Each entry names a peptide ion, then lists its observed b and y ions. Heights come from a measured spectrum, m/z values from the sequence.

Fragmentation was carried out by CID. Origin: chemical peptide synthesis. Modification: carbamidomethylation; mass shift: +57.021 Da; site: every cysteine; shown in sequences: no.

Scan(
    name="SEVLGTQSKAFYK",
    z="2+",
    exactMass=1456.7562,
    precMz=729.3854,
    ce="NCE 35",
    peak_list=[
    (1029.536,1.000,"y9"),
    (621.348,0.880,"y11(2+)"),
    (571.814,0.540,"y10(2+)"),
    (1142.620,0.310,"y10"),
    (316.150,0.300,"b3"),
    (1148.595,0.300,"b11"),
    (972.515,0.230,"y8"),
    (871.467,0.180,"y7"),
    (1311.658,0.180,"b12"),
    (515.272,0.170,"y9(2+)"),
    (528.282,0.170,"y4"),
    (685.869,0.170,"y12(2+)"),
    (743.409,0.170,"y6"),
    (310.176,0.160,"y2"),
    (1001.526,0.140,"b10"),
    (217.082,0.130,"b2"),
    (457.245,0.130,"y3"),
    (656.377,0.090,"y5"),
    (429.234,0.060,"b4"),
    (1241.689,0.060,"y11"),
    (486.256,0.040,"b5"),
    (715.362,0.040,"b7"),
    (587.304,0.030,"b6"),
    (930.489,0.030,"b9"),
    (501.267,0.020,"b10(2+)"),
    (802.394,0.020,"b8"),
    (465.748,0.010,"b9(2+)")
]
)

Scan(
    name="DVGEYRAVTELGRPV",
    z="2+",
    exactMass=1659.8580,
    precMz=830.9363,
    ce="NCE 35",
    peak_list=[
    (773.423,1.000,"y14(2+)"),
    (723.889,0.500,"y13(2+)"),
    (630.857,0.430,"y11(2+)"),
    (1120.527,0.150,"b10"),
    (541.346,0.140,"y5"),
    (941.541,0.100,"y9"),
    (771.436,0.070,"y7"),
    (720.331,0.040,"b6"),
    (791.368,0.040,"b7"),
    (870.504,0.040,"y8"),
    (890.437,0.030,"b8"),
    (1233.611,0.030,"b11"),
    (428.262,0.020,"y4"),
    (670.388,0.020,"y6"),
    (991.484,0.020,"b9"),
    (1290.632,0.020,"b12")
]
)

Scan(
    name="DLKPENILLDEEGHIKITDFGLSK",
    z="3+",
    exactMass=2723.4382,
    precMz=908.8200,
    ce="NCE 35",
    peak_list=[
    (1184.623,1.000,"y21(2+)"),
    (551.319,0.110,"y5"),
    (1087.571,0.110,"b19(2+)"),
    (1008.572,0.060,"y9"),
    (787.415,0.050,"y14(2+)"),
    (880.477,0.050,"y8"),
    (958.012,0.050,"y17(2+)"),
    (658.372,0.040,"y12(2+)"),
    (844.928,0.040,"y15(2+)"),
    (858.944,0.040,"b15(2+)"),
    (1071.576,0.040,"y19(2+)"),
    (722.893,0.030,"y13(2+)"),
    (802.402,0.030,"b14(2+)"),
    (1121.656,0.030,"y10"),
    (1246.158,0.030,"b22(2+)"),
    (1248.671,0.030,"y22(2+)"),
    (767.393,0.020,"y7"),
    (810.436,0.020,"b7"),
    (1014.554,0.020,"y18(2+)"),
    (1036.604,0.020,"b9"),
    (1151.631,0.020,"b10"),
    (1409.716,0.020,"b12"),
    (666.346,0.010,"y6"),
    (1030.057,0.010,"b18(2+)"),
    (1136.097,0.010,"y20(2+)"),
    (1280.673,0.010,"b11"),
    (1315.737,0.010,"y12"),
    (1573.822,0.010,"y14")
]
)